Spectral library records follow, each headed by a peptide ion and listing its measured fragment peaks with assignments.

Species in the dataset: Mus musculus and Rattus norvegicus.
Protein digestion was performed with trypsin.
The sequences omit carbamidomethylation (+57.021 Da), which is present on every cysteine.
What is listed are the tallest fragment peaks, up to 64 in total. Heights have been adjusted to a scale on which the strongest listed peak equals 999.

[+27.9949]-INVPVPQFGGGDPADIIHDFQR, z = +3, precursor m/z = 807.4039
102.022,52
102.055,44
110.072,123 "imm. H"
114.091,293 "a1"
115.087,119
120.081,122 "imm. F"
142.086,190 "b1"
169.133,204 "VP-CO internal"
175.119,106 "y1"
197.128,74 "VP internal"
198.124,129 "PQ-CO internal"
212.317,80
226.118,522 "PQ internal"
238.119,96 "b2-H2O"
256.129,999 "b2"
303.173,59 "y2"
327.202,294 "a3"
337.190,59 "b3-H2O"
355.198,268 "b3"
373.187,111 "PQF internal"
382.242,48
434.166,66
450.245,197 "y3"
486.924,47
565.274,133 "y4"
590.319,100
599.293,62
606.311,193 "y10^2"
623.969,130
657.890,65
659.276,380
670.331,126
702.337,264 "y5"
714.940,66
749.849,59
780.449,78
783.412,133
815.416,144 "y6"
817.393,59
822.889,155 "y15^2"
878.416,115 "y16-NH3^2"
879.433,82
896.487,147
928.492,215 "y7"
935.444,509 "y17^2"
967.530,125
1043.530,92 "y8"
1095.590,60
1211.615,516 "y10"
1224.625,68
1497.683,75
1512.867,66
Confidence in the match: high, 85%